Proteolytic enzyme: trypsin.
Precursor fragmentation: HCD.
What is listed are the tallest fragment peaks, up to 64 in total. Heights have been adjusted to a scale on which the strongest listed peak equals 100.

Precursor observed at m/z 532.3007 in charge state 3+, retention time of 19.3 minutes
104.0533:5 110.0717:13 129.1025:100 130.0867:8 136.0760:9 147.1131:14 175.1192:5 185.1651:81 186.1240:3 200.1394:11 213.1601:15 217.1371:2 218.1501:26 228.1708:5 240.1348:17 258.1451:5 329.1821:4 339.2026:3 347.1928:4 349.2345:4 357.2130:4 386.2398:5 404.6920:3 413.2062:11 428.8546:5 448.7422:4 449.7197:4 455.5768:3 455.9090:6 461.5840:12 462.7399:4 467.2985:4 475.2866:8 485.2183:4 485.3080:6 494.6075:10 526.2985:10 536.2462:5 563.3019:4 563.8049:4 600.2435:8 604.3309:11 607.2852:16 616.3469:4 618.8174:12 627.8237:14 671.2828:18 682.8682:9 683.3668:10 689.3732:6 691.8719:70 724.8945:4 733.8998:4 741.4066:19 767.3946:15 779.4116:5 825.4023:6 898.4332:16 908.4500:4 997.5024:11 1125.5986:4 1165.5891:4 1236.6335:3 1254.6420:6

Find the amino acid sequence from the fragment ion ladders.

The precursor ion at m/z 532.3007 carries charge 3+, so its neutral mass is 1593.880 Da.

We read the y series from the C-terminus, starting from water plus a proton (19.018):
y1 147.1131: +128.0953 = K
y2 218.1501: +71.0370 = A
y3 347.1928: +129.0427 = E
y4 475.2866: +128.0938 = K
y5 604.3309: +129.0443 = E
y6 767.3946: +163.0637 = Y
y7 898.4332: +131.0386 = M
y8 997.5024: +99.0692 = V
y9 1125.5986: +128.0962 = K
y10 1254.6420: +129.0434 = E
From the last y ion up to MH+: 340.25 = a gap of unknown composition

Sequence with mass gaps: <gap 340.25>EKVMYEKEAK.

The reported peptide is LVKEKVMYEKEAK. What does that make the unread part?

340.25: LVK, 340.247 by calculation
The peptide's calculated mass is 1593.880 Da.

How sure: almost certain, 99%
Fragment annotation: [(104.0533, "imm. M"), (129.1025, "y1-H2O"), (130.0867, "y1-NH3"), (136.0760, "imm. Y"), (147.1131, "y1"), (185.1651, "a2"), (200.1394, "y2-H2O"), (213.1601, "b2"), (218.1501, "y2"), (228.1708, "int. VK"), (240.1348, "int. KE-H2O"), (258.1451, "int. KE"), (329.1821, "y3-H2O"), (339.2026, "int. VKE-H2O"), (347.1928, "y3"), (349.2345, "b6²⁺"), (357.2130, "int. VKE"), (386.2398, "int. KEK"), (449.7197, "y7²⁺"), (461.5840, "y11³⁺"), (475.2866, "y4"), (485.3080, "int. VKEK"), (494.6075, "y12³⁺"), (526.2985, "p-H2O³⁺"), (563.3019, "y9²⁺"), (563.8049, "y9²⁺ iso1"), (604.3309, "y5"), (616.3469, "b10-NH3²⁺"), (618.8174, "y10-H2O²⁺"), (627.8237, "y10²⁺"), (682.8682, "y11-H2O²⁺"), (683.3668, "y11-H2O²⁺ iso1"), (689.3732, "b11²⁺"), (691.8719, "y11²⁺"), (724.8945, "b12²⁺"), (741.4066, "y12²⁺"), (767.3946, "y6"), (898.4332, "y7"), (997.5024, "y8"), (1125.5986, "y9"), (1236.6335, "y10-H2O"), (1254.6420, "y10")]